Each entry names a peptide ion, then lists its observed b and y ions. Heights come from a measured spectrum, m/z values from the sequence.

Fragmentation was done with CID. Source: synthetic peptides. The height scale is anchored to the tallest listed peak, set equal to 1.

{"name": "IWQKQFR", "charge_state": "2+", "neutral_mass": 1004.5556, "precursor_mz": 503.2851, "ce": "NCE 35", "Mz": [175.12,300.17,322.19,353.70,428.23,446.74,450.25,556.32,578.34,684.38,706.40,831.45,892.48], "relInt": [0.020,0.250,0.090,0.040,0.090,0.700,0.240,0.020,0.410,0.040,1.000,0.030,0.050], "assignment": ["y1","b2","y2","y5 2+","b3","y6 2+","y3","b4","y4","b5","y5","b6","y6"]}

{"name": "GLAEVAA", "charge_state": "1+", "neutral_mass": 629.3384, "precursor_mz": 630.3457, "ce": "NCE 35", "Mz": [242.15,371.19,389.20,460.24,470.26,541.30], "relInt": [0.020,0.090,0.020,0.020,0.710,1.000], "assignment": ["b3","b4","y4","y5","b5","b6"]}

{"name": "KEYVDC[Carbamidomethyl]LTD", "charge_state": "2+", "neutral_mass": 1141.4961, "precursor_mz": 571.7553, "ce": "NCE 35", "Mz": [235.09,258.14,348.18,421.21,454.71,505.24,508.21,520.28,623.23,635.30,722.30,795.33,885.37,908.42,1009.47], "relInt": [0.250,0.030,0.040,0.090,0.050,1.000,0.150,0.490,0.310,0.210,0.090,0.120,0.060,0.740,0.250], "assignment": ["y2","b2","y3","b3","b7 2+","b8 2+","y4","b4","y5","b5","y6","b6","y7","b7","b8"]}

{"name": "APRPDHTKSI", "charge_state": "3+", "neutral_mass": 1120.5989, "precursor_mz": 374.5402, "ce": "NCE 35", "Mz": [219.13,269.14,293.17,325.20,337.67,347.23,350.68,388.20,448.28,452.24,477.26,495.76,525.79,537.28], "relInt": [0.062,0.062,0.562,0.062,0.500,0.188,0.562,0.125,0.375,0.750,0.250,1.000,0.562,0.500], "assignment": ["y2","b5 2+","y5 2+","b3","b6 2+","y3","y6 2+","b7 2+","y4","b8 2+","y8 2+","b9 2+","y9 2+","b5"]}

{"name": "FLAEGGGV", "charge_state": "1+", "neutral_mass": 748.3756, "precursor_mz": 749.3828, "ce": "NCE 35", "Mz": [232.13,261.16,289.15,332.20,418.19,461.24,489.23,518.26,575.28,602.31,632.30], "relInt": [0.020,0.150,0.100,0.140,0.500,0.580,1.000,0.230,0.590,0.080,0.780], "assignment": ["y3","b2","y4","b3","y5","b4","y6","b5","b6","y7","b7"]}

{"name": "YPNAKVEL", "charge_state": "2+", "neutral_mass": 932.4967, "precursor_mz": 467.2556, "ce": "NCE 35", "Mz": [261.14,337.19,360.21,375.17,385.72,401.71,446.20,488.31,559.34,574.30,673.39,770.44,802.41], "relInt": [0.140,0.020,0.010,0.020,1.000,0.110,0.040,0.050,0.070,0.030,0.390,0.140,0.100], "assignment": ["y2","b6 2+","y3","b3","y7 2+","b7 2+","b4","y4","y5","b5","y6","y7","b7"]}

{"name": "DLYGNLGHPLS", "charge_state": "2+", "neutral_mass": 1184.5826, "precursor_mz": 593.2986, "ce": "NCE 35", "Mz": [229.12,316.19,392.18,435.71,449.20,453.25,479.24,484.24,510.27,535.79,540.78,563.25,623.35,676.33,733.35,737.39,794.42,870.41,957.48,967.46,1080.55], "relInt": [0.150,0.140,0.150,0.040,0.080,0.090,1.000,0.030,0.580,0.040,0.540,0.090,0.170,0.280,0.040,0.150,0.660,0.220,0.560,0.030,0.040], "assignment": ["b2","y3","b3","b8 2+","b4","y4","y9 2+","b9 2+","y5","y10 2+","b10 2+","b5","y6","b6","b7","y7","y8","b8","y9","b9","b10"]}

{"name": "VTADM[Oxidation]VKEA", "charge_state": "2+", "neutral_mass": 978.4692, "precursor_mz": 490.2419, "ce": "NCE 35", "Mz": [201.12,219.10,347.19,381.20,387.19,390.18,440.71,446.26,534.22,593.30,633.29,708.32,761.39,779.36,880.41,890.43], "relInt": [0.528,0.111,0.194,0.278,0.083,0.167,0.111,1.000,0.056,0.083,0.306,0.167,0.417,0.917,0.111,0.139], "assignment": ["b2","y2","y3","b7 2+","b4","y7 2+","y8 2+","y4","b5","y5","b6","y6","b7","y7","y8","b8"]}

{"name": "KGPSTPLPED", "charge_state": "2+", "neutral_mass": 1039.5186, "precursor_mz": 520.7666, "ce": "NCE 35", "Mz": [360.14,370.21,389.73,454.25,471.26,570.28,671.32,681.39,778.45,907.49], "relInt": [0.700,0.010,0.050,0.160,0.060,0.050,0.010,1.000,0.010,0.060], "assignment": ["y3","b4","b8 2+","b9 2+","b5","y5","y6","b7","b8","b9"]}

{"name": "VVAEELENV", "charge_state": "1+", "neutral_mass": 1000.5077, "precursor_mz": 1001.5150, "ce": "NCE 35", "Mz": [399.22,474.26,528.27,603.30,641.35,732.34,770.39,803.38,884.44,902.45], "relInt": [0.020,0.050,0.150,0.060,0.540,0.100,0.990,0.170,1.000,0.070], "assignment": ["b4","y4","b5","y5","b6","y6","b7","y7","b8","y8"]}

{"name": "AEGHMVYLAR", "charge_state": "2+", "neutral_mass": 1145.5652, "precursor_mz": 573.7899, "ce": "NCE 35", "Mz": [175.12,201.09,246.16,359.24,395.17,445.24,451.22,473.75,522.30,526.21,538.27,621.37,625.28,752.41,788.34,889.47,901.42,946.49,972.46], "relInt": [0.030,0.020,0.040,0.090,0.160,0.390,0.030,1.000,0.410,0.210,0.130,0.630,0.210,0.760,0.060,0.040,0.050,0.140,0.050], "assignment": ["y1","b2","y2","y3","b4","y7 2+","b8 2+","y8 2+","y4","b5","y9 2+","y5","b6","y6","b7","y7","b8","y8","b9"]}

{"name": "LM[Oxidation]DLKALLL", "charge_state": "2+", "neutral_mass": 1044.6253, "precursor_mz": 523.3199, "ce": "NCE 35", "Mz": [245.19,261.13,279.20,358.27,376.15,401.23,429.31,457.77,466.78,489.24,557.40,617.33,670.49,688.37,785.51,801.45,914.54,932.55], "relInt": [0.260,0.130,0.010,0.020,0.110,0.160,0.050,1.000,0.130,0.250,0.070,0.060,0.100,0.060,0.580,0.640,0.670,0.060], "assignment": ["y2","b2","y5 2+","y3","b3","b7 2+","y4","b8 2+","y8 2+","b4","y5","b5","y6","b6","y7","b7","b8","y8"]}